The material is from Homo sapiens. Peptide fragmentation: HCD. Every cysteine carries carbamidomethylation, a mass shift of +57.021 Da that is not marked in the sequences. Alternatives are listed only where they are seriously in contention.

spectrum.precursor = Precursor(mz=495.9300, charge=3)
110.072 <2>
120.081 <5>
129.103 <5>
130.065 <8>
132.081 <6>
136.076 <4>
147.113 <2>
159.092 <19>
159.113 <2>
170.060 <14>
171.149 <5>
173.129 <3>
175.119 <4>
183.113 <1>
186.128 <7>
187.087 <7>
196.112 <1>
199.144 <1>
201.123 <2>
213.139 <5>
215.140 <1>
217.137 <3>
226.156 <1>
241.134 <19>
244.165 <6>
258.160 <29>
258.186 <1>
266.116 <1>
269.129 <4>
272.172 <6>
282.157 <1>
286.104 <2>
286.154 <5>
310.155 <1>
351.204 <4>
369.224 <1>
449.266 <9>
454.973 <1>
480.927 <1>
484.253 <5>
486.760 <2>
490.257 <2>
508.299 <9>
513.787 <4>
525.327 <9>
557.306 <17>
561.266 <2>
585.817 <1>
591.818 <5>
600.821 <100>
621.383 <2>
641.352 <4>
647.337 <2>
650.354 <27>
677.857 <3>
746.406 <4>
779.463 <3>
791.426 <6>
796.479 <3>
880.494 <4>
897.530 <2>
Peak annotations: {"175.119": "y1", "272.172": "y2", "525.327": "y4", "796.479": "y7", "897.530": "y8", "449.266": "y8^2+", "513.787": "y9^2+", "557.306": "y10^2+", "600.821": "y11^2+", "650.354": "y12^2+", "286.154": "b2", "508.299": "y4-NH3", "621.383": "y5-NH3", "779.463": "y7-NH3", "880.494": "y8-NH3", "591.818": "y11-H2O^2+", "641.352": "y12-H2O^2+", "647.337": "b12-H2O^2+", "258.160": "a2", "490.257": "precursor-NH3^3+", "159.092": "W immonium"}
Peptide candidates:
#1 WVSSETSALPRPR, probability 99%
PTMs: none | Monoisotopic mass: 1484.7736 Da | Error: -3.6 ppm | Bond coverage: 9 of 12